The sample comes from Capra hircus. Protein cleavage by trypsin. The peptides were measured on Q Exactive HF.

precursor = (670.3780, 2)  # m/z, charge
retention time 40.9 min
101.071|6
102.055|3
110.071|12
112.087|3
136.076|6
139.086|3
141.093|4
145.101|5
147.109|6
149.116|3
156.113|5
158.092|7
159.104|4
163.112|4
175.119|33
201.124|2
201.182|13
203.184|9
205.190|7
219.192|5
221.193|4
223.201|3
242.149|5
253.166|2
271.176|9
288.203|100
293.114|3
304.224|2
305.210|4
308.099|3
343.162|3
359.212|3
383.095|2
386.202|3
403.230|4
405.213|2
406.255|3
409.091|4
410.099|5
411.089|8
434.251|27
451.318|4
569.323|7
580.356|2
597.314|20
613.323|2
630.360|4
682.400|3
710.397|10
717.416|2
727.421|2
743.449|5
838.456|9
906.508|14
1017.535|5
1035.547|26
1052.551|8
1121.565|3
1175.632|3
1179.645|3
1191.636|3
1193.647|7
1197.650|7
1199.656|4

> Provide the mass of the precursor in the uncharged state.
(m/z − 1.00728) × 2 = 1338.741 Da.

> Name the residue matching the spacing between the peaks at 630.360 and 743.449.
A residue mass of 113.084, that of leucine or isoleucine (L/I), matches the observed gap of 113.089.

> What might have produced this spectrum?
- [+304.2054]-EYLQVDLR, very high

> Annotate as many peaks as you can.
175.119 [y1] | 288.203 [y2] | 403.230 [y3] | 630.360 [y5] | 743.449 [y6] | 906.508 [y7] | 434.251 [b1] | 597.314 [b2] | 710.397 [b3] | 838.456 [b4] | 1052.551 [b6] | 158.092 [y1-NH3] | 271.176 [y2-NH3] | 386.202 [y3-NH3] | 613.323 [y5-NH3] | 1035.547 [b6-NH3] | 406.255 [a1] | 569.323 [a2] | 682.400 [a3] | 242.149 [int LQ] | 343.162 [int QVD] | 405.213 [int YLQ] | 101.071 [Q immonium] | 102.055 [E immonium] | 112.087 [R-NH3 immonium] | 136.076 [Y immonium] | 305.210 [whole tag]

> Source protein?
Neuropilin-2 (A0A8C2NBM1), residues 419 to 426 (not unique: other genes encoding it, 7).

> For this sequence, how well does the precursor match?
The mass error is -2.7 ppm, as the calculated m/z is 670.3798.